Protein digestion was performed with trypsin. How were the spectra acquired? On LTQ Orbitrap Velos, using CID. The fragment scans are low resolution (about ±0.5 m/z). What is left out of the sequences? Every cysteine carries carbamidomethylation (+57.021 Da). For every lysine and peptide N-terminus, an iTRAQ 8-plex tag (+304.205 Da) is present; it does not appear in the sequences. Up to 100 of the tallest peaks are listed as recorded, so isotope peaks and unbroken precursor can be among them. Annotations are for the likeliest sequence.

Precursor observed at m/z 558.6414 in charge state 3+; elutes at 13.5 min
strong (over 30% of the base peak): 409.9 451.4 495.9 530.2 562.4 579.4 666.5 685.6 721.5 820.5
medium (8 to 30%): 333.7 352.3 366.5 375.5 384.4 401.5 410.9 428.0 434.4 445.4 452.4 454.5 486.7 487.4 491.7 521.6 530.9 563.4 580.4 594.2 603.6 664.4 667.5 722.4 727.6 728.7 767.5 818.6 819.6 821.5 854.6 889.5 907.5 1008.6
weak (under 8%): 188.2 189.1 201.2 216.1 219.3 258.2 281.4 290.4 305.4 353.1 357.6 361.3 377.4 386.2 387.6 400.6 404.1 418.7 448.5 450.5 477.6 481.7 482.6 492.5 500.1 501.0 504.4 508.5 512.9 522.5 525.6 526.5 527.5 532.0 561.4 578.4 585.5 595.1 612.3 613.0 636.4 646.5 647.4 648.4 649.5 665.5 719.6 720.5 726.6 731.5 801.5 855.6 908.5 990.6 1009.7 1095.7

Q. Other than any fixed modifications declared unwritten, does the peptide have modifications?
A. No reportable modification.

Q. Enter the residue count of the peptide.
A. Length: 10 residues.

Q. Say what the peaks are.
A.
* 384.4 = y4++
* 428.0 = y5++
* 434.4 = b1 or y1-NH3
* 445.4 = b6-H2O++
* 451.4 = y1
* 452.4 = y1 iso1
* 454.5 = b6++
* 495.9 = b7-H2O++
* 562.4 = y2-NH3
* 579.4 = y2
* 580.4 = y2 iso1
* 603.6 = b9-H2O++
* 636.4 = a3
* 648.4 = y3-H2O
* 664.4 = b3
* 666.5 = y3
* 667.5 = y3 iso1
* 721.5 = b4
* 722.4 = b4 iso1
* 767.5 = y4
* 820.5 = b5
* 821.5 = b5 iso1
* 854.6 = y5
* 855.6 = y5 iso1
* 889.5 = b6-H2O
* 907.5 = b6
* 908.5 = b6 iso1
* 990.6 = b7-H2O
* 1008.6 = b7
* 1009.7 = b7 iso1
* 1095.7 = b8

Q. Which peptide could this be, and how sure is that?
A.
1. EETGVSTSQK: 0.99

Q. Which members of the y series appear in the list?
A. y1, y2, y3, y4 and y5.

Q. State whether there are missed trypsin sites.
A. Zero.

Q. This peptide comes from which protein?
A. Mitochondrial import inner membrane translocase subunit Tim21 (Timm21, Q5U2X7, Rattus norvegicus), residues 90 to 99 (other genes whose proteins hold it: 1).